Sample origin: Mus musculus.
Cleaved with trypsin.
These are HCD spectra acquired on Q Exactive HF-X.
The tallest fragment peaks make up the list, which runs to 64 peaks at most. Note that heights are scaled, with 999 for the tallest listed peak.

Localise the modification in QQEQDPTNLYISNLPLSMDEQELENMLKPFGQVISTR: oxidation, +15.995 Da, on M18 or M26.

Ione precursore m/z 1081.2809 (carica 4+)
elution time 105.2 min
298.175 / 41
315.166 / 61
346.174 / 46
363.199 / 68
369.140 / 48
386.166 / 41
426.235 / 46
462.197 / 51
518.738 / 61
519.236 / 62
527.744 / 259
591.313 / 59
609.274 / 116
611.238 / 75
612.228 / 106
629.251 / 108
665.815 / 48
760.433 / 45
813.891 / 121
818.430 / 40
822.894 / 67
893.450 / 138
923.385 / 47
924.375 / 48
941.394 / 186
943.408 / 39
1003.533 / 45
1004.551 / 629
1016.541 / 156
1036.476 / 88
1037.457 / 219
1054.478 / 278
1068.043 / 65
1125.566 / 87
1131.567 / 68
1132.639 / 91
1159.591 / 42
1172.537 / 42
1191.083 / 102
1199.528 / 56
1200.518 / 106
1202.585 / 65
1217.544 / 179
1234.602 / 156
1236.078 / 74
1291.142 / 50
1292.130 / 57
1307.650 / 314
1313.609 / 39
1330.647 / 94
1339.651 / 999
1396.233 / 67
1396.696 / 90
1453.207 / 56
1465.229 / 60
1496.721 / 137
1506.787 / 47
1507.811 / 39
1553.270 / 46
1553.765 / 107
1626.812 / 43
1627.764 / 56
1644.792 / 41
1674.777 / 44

ion(s): y18++ at 1068.043, y19++ at 1125.566 and y13 at 1506.787 | fits: M26 | does not fit: M18. Position of the modification: M26. Written out: QQEQDPTNLYISNLPLSMDEQELENM[Oxidation]LKPFGQVISTR.

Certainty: 99%
Peaks accounted for: 298.175 = internal PLS, 315.166 = internal ISN, 346.174 = y3-NH3, 363.199 = y3, 369.140 = b3-NH3, 386.166 = b3, 426.235 = internal PTNL, 611.238 = b5-H2O, 612.228 = b5-NH3, 629.251 = b5, 760.433 = y7, 818.430 = y14++, 893.450 = y23+++, 923.385 = b8-H2O, 924.375 = b8-NH3, 941.394 = b8, 1003.533 = y17++, 1004.551 = y9, 1036.476 = b9-H2O, 1037.457 = b9-NH3, 1054.478 = b9, 1068.043 = y18++, 1125.566 = y19++, 1132.639 = y10, 1191.083 = y20++, 1199.528 = b10-H2O, 1200.518 = b10-NH3, 1217.544 = b10, 1234.602 = y21++, 1291.142 = y22++, 1313.609 = b11-NH3, 1330.647 = b11, 1339.651 = y23++, 1453.207 = y25++, 1496.721 = y26++, 1506.787 = y13, 1553.270 = y27++, 1553.765 = y27++ iso1, 1627.764 = b14-NH3, 1644.792 = b14